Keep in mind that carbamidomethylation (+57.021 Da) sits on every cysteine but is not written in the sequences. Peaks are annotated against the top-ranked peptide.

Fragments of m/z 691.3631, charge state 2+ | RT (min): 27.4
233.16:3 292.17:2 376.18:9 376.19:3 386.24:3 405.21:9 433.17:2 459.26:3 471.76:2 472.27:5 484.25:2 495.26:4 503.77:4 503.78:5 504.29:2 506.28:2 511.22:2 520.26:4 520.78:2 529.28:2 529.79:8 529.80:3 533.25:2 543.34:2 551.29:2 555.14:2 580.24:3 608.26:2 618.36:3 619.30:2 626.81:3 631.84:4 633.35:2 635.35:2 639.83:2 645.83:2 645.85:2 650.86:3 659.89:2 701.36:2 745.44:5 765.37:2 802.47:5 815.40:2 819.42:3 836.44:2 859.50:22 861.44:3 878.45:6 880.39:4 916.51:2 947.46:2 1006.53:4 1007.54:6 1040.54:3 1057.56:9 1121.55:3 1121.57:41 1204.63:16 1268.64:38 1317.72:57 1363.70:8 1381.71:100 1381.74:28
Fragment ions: [(233.16, "a2"), (376.18, "b3"), (405.21, "y4"), (495.26, "y10-NH3²⁺"), (503.77, "y10²⁺"), (580.24, "b5"), (701.36, "b7-CH4SO"), (745.44, "y7"), (765.37, "b7"), (802.47, "y8"), (859.50, "y9"), (878.45, "b8"), (1006.53, "y10"), (1057.56, "y11-CH4SO"), (1121.57, "y11"), (1204.63, "y12-CH4SO"), (1268.64, "y12"), (1381.71, "parent")]
Best hit: IFDM[+15.9949]GGKLVNSGK
Confidence: 0.99
Monoisotopic mass: 1380.7071 Da | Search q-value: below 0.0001 | Measured neutral mass: 1380.712 Da | Order taken from the database: N10-K13

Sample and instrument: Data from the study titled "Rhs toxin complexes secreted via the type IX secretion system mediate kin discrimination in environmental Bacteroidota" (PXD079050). Sample organism: Chryseobacterium nematophagum. Recorded for this sample: material: culture supernatant (secreted proteins); genotype: wild type; time: overnight culture; extract: TCA precipitation. Digested with trypsin. Measured on timsTOF HT.